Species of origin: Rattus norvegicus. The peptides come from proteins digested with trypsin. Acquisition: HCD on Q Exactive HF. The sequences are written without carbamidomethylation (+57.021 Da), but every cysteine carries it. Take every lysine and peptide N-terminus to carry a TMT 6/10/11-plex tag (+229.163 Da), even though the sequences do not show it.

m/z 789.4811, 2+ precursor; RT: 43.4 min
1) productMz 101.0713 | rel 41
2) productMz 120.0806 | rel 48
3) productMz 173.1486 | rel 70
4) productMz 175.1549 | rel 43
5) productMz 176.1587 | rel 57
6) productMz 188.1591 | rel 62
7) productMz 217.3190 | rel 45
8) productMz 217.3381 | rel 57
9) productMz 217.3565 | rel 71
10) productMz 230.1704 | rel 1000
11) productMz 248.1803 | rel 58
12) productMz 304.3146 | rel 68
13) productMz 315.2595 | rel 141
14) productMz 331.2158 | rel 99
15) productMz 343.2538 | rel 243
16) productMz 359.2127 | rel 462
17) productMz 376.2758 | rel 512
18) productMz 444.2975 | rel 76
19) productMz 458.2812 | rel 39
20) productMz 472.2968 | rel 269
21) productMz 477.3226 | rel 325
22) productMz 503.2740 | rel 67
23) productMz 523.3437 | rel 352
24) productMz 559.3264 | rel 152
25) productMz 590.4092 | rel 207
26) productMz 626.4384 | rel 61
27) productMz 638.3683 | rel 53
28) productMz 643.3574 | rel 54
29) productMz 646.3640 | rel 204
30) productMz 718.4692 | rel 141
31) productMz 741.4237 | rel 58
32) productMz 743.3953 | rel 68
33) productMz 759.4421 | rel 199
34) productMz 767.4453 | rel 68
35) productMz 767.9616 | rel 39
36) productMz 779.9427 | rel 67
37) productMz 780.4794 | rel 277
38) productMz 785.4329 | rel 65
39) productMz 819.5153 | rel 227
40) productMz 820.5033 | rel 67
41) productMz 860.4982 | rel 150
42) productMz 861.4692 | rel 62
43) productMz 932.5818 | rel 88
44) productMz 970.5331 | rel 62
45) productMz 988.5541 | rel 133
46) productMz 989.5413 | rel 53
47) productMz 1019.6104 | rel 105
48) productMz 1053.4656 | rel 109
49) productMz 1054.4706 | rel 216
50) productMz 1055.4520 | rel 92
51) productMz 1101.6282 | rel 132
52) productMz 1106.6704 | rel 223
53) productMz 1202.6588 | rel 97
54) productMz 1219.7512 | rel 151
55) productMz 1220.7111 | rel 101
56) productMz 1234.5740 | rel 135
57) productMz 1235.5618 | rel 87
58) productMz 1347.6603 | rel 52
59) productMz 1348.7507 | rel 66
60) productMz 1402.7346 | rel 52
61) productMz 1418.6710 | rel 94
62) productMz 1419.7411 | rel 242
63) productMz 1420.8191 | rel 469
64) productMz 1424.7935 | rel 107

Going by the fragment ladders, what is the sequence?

In neutral form, the 2+ precursor at m/z 789.4811 has a mass of 1576.948 Da.

y ions: C-terminus first, starting mass water plus a proton (19.018):
y1 376.2758: +357.2580 = K(+229.16)
y2 477.3226: +101.0468 = T
y3 590.4092: +113.0866 = L/I
y4 718.4692: +128.0600 = Q
y5 819.5153: +101.0461 = T
y6 932.5818: +113.0665 = L/I
y7 1019.6104: +87.0286 = S
From the final y ion to the full peptide (MH+): 558.34 = a gap, not read here

b-ion ladder, read starting at the N-terminus, from a single proton (1.007):
b1 359.2127: +358.2054 = E with the terminal +229.16
b2 472.2968: +113.0841 = L/I
b3 559.3264: +87.0296 = S
b4 646.3640: +87.0376 = S
b5 759.4421: +113.0781 = L/I
b6 860.4982: +101.0561 = T
b7 988.5541: +128.0559 = Q
b8 1101.6282: +113.0741 = L/I
The gap from the last b ion to the whole peptide (MH+, less water) is 458.32, which corresponds to perhaps K(+229.16) + T (order unknown)

The matched sequence, EISSLTQLTK, has a theoretical mass of 1576.944 Da. The mass differences alone cannot distinguish L from I.

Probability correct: 99%
Explained peaks:
- 101.0713: immonium Q
- 230.1704: intact tag
- 331.2158: a1
- 359.2127: b1
- 376.2758: y1
- 444.2975: a2
- 458.2812: y6-NH3++
- 472.2968: b2
- 477.3226: y2
- 559.3264: b3
- 590.4092: y3
- 646.3640: b4
- 718.4692: y4
- 741.4237: b5-H2O
- 759.4421: b5
- 780.4794: precursor-H2O++
- 819.5153: y5
- 860.4982: b6
- 932.5818: y6
- 970.5331: b7-H2O
- 988.5541: b7
- 1019.6104: y7
- 1101.6282: b8
- 1106.6704: y8
- 1219.7512: y9